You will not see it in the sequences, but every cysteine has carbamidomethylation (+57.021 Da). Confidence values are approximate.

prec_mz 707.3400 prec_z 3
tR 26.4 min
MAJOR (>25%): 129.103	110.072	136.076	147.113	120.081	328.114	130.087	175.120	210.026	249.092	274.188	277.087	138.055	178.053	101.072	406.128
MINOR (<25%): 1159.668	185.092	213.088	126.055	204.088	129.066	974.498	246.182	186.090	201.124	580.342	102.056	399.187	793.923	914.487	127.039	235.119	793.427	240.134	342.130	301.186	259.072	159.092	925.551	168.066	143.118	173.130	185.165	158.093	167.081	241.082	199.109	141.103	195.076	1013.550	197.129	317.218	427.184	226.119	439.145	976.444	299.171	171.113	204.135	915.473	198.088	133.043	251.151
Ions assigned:
mz,ion
147.113,y1
246.182,y2
317.218,y3
925.551,y9
1159.668,y11
580.342,y11²⁺
793.427,y15²⁺
277.087,b2
406.128,b3
129.103,y1-H2O
130.087,y1-NH3
301.186,y6-NH3²⁺
213.088,b2-CH4SO
259.072,b2-H2O
342.130,b3-CH4SO
249.092,a2
328.114,internal PDD
427.184,internal PDDV
102.056,imm E
110.072,imm H
793.923,y15²⁺+i
Call: M[+15.9949]EEEPDDVPHGHITSLAVK
Certainty: 90%
Other contenders: -
Modifications: oxidation on M1; Chemical formula: C90H142N24O33S; Monoisotopic mass: 2118.9892 Da; Matched intensity: 46%; Backbone bonds with an ion: 8 of 18; Protein match: N-alpha-acetyltransferase 11 (NAA11, Q9BSU3); Species: Homo sapiens; Measured neutral mass: 2118.998 Da; Residues whose order the peaks leave open: M1-E2, P5-V8, P9-H10, G11-L16

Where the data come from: Species of origin: Homo sapiens. Recorded for this sample: material: ejaculated spermatozoa. Digestion protease: trypsin. Note that fragmentation was by HCD.